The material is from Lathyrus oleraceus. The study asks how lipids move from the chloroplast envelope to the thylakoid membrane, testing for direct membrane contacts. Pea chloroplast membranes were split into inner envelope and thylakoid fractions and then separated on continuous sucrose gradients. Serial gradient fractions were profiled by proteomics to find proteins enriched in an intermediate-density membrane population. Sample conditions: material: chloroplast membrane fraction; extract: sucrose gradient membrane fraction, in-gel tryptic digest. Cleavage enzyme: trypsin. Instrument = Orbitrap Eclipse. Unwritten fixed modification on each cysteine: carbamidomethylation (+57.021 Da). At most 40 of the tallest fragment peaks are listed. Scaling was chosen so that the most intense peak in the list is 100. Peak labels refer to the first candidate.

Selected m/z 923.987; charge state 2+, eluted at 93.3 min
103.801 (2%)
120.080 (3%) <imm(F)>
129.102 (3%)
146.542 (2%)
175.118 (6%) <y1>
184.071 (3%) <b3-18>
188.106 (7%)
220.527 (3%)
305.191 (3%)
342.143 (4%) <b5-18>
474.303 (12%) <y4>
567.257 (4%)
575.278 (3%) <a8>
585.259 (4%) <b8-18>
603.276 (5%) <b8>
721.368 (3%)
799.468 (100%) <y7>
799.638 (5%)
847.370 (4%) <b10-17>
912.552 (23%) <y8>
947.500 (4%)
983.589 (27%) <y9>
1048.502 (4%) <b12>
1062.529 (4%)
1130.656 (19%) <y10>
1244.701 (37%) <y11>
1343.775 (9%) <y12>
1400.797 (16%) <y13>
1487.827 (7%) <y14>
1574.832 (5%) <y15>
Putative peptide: GSGASSGVNFAIPIDSVIR
Assignment confidence: near certain
Mods: none | Cleavages seen: 11 of 18 | Protein match: Protease Do-like 5 (KIW84_015113, A0A9D5BPN0) | Precursor neutral mass: 1845.959 Da